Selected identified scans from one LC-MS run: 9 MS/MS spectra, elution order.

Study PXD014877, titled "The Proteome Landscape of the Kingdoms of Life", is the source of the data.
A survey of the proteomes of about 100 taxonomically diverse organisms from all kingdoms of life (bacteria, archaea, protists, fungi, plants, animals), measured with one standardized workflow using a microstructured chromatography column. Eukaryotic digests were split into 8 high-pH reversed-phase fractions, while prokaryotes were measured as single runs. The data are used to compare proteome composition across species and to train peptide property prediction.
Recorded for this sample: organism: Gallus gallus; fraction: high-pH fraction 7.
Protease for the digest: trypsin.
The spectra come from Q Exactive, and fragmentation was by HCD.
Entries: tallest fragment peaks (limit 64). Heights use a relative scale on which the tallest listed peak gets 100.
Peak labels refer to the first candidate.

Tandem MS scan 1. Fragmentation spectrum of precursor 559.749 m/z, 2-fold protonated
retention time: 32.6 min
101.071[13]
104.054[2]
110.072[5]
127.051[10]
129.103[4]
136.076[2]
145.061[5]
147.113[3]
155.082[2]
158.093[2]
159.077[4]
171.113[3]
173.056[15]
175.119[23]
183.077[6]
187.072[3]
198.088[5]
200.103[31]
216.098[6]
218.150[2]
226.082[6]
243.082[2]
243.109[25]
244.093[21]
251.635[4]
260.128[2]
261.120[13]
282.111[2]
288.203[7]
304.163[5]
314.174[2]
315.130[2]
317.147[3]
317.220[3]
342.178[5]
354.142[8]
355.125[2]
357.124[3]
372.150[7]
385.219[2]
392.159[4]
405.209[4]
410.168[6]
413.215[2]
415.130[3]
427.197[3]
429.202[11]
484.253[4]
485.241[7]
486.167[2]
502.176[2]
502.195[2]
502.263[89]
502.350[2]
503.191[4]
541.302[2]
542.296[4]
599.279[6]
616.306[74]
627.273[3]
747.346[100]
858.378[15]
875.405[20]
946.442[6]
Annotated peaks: 747.346 y(6); 502.263 y(4); 616.306 y(5); 200.103 internal-AQ; 175.119 y(1); 244.093 b(3); 875.405 y(7); 858.378 y(7)-NH3; 173.056 b(2); 101.071 imm. Q; 429.202 y(7)-H2O++; 354.142 b(4)-H2O; 372.150 b(4); 599.279 y(5)-NH3; 226.082 b(3)-H2O; 946.442 y(8); 216.098 a(3); 145.061 a(2); 304.163 y(2); 484.253 y(4)-H2O; 405.209 y(3); 503.191 b(5); 159.077 internal-DA-CO; 187.072 internal-DA; 486.167 b(5)-NH3; 104.054 imm. M; 355.125 b(4)-NH3; 158.093 y(1)-NH3; 315.130 internal-DAQ
First choice: GDAQMNPTER
Chance of being right: 99%

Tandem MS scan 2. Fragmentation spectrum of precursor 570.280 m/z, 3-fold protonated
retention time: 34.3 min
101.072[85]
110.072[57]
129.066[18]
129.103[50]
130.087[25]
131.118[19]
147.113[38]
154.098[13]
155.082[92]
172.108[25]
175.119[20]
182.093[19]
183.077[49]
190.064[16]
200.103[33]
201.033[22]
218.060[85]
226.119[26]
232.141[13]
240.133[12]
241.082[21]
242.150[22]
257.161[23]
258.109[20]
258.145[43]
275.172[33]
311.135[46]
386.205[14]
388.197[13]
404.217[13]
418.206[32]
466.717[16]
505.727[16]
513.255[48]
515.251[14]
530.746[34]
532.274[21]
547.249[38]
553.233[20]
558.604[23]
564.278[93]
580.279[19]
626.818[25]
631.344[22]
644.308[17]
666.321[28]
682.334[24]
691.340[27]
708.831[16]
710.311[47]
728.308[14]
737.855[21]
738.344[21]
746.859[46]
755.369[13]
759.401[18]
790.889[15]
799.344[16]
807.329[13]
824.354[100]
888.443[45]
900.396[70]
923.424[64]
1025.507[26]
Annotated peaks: 564.278 prec-H2O+++; 101.072 a(1); 110.072 imm. H; 129.103 y(1)-H2O; 183.077 b(2)-NH3; 513.255 y(8)++; 311.135 b(3)-NH3; 746.859 y(12)-NH3++; 888.443 y(7); 258.145 y(2)-NH3; 147.113 y(1); 530.746 b(9)-H2O++; 200.103 b(2); 275.172 y(2); 666.321 b(6)-H2O; 691.340 y(11)++; 1025.507 y(8); 172.108 a(2); 626.818 y(10)++; 130.087 y(1)-NH3; 682.334 y(11)-H2O++; 257.161 y(2)-H2O; 631.344 y(5); 532.274 y(4); 553.233 b(5)-H2O; 258.109 internal-QE; 580.279 b(10)-H2O++; 182.093 b(2)-H2O; 759.401 y(6); 644.308 b(11)-H2O++; 708.831 b(12)-H2O++; 466.717 b(8)-H2O++; 790.889 y(13)++; 515.251 y(4)-NH3; 386.205 y(3)-H2O; 755.369 y(12)++; 404.217 y(3)
First choice: QAQENLHEQVQEQK
Chance of being right: 99%
Another precursor seems to contribute: GC[+57.0215]VNYEGADR, 2+, precursor 570.74. Ions: 175.119 y(1); 218.060 b(2); 418.206 y(4); 547.249 y(5); 710.311 y(6); 824.354 y(7); 923.424 y(8)

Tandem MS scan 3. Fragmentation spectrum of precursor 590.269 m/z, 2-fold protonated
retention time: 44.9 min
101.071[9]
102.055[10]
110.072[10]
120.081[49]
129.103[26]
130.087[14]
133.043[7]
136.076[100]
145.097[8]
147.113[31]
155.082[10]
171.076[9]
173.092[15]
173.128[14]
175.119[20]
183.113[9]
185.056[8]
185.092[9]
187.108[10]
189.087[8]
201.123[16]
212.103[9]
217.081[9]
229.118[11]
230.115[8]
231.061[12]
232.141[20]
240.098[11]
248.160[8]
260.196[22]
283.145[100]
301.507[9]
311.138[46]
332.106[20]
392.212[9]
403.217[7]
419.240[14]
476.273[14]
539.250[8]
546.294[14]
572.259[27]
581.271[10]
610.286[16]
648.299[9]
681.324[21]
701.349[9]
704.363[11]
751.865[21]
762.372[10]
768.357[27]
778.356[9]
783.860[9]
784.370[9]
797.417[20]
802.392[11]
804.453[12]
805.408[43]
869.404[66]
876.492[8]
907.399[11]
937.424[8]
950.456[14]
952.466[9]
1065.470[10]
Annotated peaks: 136.076 imm. Y; 283.145 a(2); 869.404 y(9); 120.081 imm. F; 311.138 b(2); 805.408 y(9)-CH4SO; 147.113 y(1); 768.357 y(8); 129.103 y(1)-H2O; 681.324 y(7); 610.286 y(6); 130.087 y(1)-NH3; 581.271 prec-H2O++; 392.212 y(4); 171.076 internal-TS-H2O; 212.103 internal-SAA-H2O; 230.115 internal-SAA; 189.087 internal-TS; 539.250 y(5)
First choice: YFTSAAM[+15.9949]GTSK
Chance of being right: 99%

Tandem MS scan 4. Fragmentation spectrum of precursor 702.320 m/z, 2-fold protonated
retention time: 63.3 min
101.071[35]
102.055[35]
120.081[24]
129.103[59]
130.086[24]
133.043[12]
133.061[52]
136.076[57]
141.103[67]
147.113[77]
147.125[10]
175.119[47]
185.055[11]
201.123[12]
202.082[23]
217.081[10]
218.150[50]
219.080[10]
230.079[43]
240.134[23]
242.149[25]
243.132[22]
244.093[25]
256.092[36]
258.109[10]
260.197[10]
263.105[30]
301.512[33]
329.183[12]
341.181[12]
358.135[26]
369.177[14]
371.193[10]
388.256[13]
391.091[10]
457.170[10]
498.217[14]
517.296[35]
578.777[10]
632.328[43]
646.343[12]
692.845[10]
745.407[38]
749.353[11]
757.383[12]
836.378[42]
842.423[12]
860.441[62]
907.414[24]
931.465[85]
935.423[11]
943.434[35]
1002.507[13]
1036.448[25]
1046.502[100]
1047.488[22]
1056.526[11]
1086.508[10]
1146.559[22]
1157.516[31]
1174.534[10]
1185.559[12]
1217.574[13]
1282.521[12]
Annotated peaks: 1046.502 y(9); 931.465 y(8); 147.113 y(1); 860.441 y(7); 129.103 y(1)-H2O; 632.328 y(5); 230.079 b(2); 745.407 y(6); 102.055 imm. E; 101.071 imm. Q; 517.296 y(4); 1157.516 y(10)-NH3; 358.135 b(3); 130.086 y(1)-NH3; 202.082 a(2); 388.256 y(3); 842.423 y(7)-H2O; 578.777 y(10)-H2O++; 371.193 internal-EQL; 260.197 y(2)
First choice: NDQDADLDEQLK
Chance of being right: 99%

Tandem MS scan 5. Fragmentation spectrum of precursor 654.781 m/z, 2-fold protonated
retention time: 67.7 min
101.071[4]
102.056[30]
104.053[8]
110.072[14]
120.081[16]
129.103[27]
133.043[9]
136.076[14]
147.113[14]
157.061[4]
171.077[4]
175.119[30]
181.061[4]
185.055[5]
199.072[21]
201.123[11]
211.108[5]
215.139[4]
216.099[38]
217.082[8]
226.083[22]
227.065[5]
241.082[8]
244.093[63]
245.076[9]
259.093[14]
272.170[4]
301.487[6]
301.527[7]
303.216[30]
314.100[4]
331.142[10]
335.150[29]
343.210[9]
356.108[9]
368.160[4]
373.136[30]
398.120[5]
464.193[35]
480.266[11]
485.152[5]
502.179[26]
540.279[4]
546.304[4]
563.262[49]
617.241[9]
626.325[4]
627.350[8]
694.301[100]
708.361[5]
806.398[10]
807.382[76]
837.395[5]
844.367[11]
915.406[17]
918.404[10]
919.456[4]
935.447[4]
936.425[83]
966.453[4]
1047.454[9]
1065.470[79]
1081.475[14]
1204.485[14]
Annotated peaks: 694.301 y(5); 936.425 y(7); 1065.470 y(8); 807.382 y(6); 244.093 b(2); 563.262 y(4); 216.099 a(2); 464.193 y(3); 373.136 b(3); 175.119 y(1); 102.056 imm. E; 335.150 y(2); 502.179 b(4); 226.083 b(2)-H2O; 259.093 internal-EE; 133.043 imm. C(cam); 1047.454 y(8)-H2O; 356.108 b(3)-NH3; 241.082 internal-EE-H2O; 104.053 imm. M; 227.065 b(2)-NH3; 485.152 b(4)-NH3
First choice: NEEEIMVEC[+57.0215]R
Chance of being right: 99%

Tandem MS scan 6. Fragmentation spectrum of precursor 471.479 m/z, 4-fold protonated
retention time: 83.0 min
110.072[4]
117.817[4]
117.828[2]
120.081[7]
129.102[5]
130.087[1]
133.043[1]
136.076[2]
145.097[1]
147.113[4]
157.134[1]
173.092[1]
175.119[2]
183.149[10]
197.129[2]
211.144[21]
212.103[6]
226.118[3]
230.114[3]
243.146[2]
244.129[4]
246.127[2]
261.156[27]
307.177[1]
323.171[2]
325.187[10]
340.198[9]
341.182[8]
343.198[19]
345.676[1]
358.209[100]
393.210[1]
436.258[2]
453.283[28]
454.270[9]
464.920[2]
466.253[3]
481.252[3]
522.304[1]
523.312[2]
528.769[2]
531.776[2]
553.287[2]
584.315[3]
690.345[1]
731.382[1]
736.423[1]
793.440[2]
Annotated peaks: 110.072 imm. H; 481.252 y(9)++; 466.253 y(4); 531.776 y(10)++; 553.287 y(5); 175.119 y(1); 145.097 a(2); 690.345 y(6); 345.676 y(6)++; 173.092 b(2); 133.043 imm. C(cam)
First choice: ATC[+57.0215]IEM[+15.9949]VTSLAHSPHGR
Chance of being right: 90%

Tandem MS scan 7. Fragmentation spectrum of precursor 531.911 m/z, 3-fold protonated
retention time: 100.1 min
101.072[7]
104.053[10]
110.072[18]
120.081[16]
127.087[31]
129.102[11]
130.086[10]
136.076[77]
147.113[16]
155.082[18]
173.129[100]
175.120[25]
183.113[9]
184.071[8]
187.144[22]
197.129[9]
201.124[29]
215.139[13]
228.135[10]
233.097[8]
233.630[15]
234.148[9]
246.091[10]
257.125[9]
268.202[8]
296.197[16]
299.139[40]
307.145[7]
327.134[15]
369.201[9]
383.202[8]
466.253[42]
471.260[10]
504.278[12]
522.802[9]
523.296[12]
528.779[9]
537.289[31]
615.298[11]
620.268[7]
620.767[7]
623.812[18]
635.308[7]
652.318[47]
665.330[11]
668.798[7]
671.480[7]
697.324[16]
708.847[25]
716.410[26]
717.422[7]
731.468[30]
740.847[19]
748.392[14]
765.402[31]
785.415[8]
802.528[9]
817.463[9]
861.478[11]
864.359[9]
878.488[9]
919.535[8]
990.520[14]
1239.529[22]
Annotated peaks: 173.129 a(2); 136.076 imm. Y; 201.124 b(2); 1239.529 y(9); 110.072 imm. H; 120.081 imm. F; 147.113 y(1); 129.102 y(1)-H2O; 104.053 imm. M; 130.086 y(1)-NH3; 183.113 b(2)-H2O; 620.767 y(9)++ M+1; 620.268 y(9)++; 668.798 y(10)++; 101.072 imm. Q; 307.145 y(2)
First choice: SIGPPEMYQFHC[+57.0215]K
Chance of being right: 90%

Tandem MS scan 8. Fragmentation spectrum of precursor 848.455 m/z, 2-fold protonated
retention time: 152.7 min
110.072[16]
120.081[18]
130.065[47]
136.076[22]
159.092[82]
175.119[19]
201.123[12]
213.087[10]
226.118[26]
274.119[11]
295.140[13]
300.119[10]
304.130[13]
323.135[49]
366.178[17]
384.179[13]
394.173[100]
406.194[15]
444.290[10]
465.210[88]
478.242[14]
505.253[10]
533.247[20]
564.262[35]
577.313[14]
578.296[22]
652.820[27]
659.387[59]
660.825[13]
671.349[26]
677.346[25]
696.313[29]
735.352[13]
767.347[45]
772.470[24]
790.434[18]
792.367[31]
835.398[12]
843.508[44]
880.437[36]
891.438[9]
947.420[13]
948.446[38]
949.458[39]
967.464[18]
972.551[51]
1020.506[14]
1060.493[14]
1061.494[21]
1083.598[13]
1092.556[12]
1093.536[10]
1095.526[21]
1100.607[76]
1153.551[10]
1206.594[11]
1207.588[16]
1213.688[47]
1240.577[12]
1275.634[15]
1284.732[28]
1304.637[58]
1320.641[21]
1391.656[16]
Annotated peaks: 394.173 b(5)-H2O; 465.210 b(6)-H2O; 1100.607 y(11); 659.387 y(7); 972.551 y(10); 323.135 b(4)-H2O; 1213.688 y(12); 843.508 y(9); 1284.732 y(13); 772.470 y(8); 578.296 b(7)-H2O; 175.119 y(1); 1020.506 b(11)-NH3; 835.398 b(9)-H2O; 444.290 y(4)
First choice: EPGGAALQEALGSAGVLR
Chance of being right: 99%

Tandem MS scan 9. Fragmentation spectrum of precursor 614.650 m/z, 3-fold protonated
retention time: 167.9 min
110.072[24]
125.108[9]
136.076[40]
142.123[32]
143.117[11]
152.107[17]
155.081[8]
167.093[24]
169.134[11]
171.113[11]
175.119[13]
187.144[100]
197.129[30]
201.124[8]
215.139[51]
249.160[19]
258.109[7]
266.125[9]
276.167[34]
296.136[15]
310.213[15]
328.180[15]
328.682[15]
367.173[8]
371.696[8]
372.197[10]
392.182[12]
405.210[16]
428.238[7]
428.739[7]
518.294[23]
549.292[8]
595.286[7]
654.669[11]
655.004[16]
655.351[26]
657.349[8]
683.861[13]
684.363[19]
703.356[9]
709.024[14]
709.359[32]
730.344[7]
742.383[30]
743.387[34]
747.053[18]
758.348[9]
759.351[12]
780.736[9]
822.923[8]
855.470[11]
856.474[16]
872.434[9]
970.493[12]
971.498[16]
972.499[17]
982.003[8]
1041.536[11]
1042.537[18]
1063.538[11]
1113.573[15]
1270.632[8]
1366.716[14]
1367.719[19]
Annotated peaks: 655.351 b(12)++; 110.072 imm. H; 175.119 y(1); 143.117 a(2); 171.113 b(2); 258.109 y(4)-H2O++; 730.344 y(12)++
First choice: GLVLTLLAEDHFQDDR
Chance of being right: 90%